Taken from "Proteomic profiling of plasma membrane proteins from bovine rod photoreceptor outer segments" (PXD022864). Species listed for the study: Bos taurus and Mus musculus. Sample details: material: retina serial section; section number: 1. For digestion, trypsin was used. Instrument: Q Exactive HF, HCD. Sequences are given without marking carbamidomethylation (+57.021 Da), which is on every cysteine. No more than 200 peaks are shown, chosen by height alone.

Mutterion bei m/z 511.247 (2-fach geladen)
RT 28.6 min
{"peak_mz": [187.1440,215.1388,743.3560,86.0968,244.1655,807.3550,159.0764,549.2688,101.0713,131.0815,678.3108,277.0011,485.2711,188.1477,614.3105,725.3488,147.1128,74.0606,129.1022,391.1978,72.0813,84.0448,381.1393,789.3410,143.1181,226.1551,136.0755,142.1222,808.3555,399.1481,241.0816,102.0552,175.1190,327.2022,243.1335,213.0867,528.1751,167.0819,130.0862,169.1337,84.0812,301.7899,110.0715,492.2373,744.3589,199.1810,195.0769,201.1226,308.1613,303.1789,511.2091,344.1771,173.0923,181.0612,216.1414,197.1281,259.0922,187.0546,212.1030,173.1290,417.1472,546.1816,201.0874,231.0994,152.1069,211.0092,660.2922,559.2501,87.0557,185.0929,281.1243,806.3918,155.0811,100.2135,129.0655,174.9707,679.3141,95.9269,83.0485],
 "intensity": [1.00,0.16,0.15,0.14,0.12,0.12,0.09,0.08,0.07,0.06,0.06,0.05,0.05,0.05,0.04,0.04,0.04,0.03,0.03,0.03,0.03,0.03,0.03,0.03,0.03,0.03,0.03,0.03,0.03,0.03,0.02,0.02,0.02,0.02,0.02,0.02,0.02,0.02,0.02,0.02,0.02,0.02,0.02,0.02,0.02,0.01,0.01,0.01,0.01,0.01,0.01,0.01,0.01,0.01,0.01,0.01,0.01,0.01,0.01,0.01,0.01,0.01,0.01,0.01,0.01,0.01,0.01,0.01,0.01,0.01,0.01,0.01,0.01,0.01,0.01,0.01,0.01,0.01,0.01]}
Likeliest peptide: TIEEGTM(+15.99)PK
How sure: 0.99
Other possibilities: -
Mods: oxidation on M7
Molecular formula: C42H72N10O17S
Explained intensity: 76%
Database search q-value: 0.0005
Neutral mass: 1020.479 Da
Specificity: one end was not made by the enzyme
Order not fixed by the main ion series: T1-I2, G5-T6
Fragment matches: 147.1128 (y1 +K), 244.1655 (y2 +P), 391.1978 (y3 +M(+15.99)), 549.2688 (y5 +GT), 678.3108 (y6 +E), 807.3550 (y7 +E), 215.1388 (b2 +TI), 344.1771 (b3 +E), 129.1022 (y1-H2O), 130.0862 (y1-NH3), 226.1551 (y2-H2O), 327.2022 (y3-CH4SO), 485.2711 (y5-CH4SO), 614.3105 (y6-CH4SO), 743.3560 (y7-CH4SO), 789.3410 (y7-H2O), 197.1281 (b2-H2O), 74.0606 (a1), 187.1440 (a2), 131.0815 (int. GT-CO), 159.0764 (int. GT), 231.0994 (int. EE-CO), 241.0816 (int. EE-H2O), 243.1335 (int. IE), 259.0922 (int. EE), 84.0448 (imm(E-H2O)), 84.0812 (imm(K-NH3)), 86.0968 (imm(L/I)), 102.0552 (imm(E)), 188.1477 (a2 M+1), 216.1414 (b2 M+1), 679.3141 (y6 M+1), 744.3589 (y7-CH4SO M+1), 808.3555 (y7 M+1)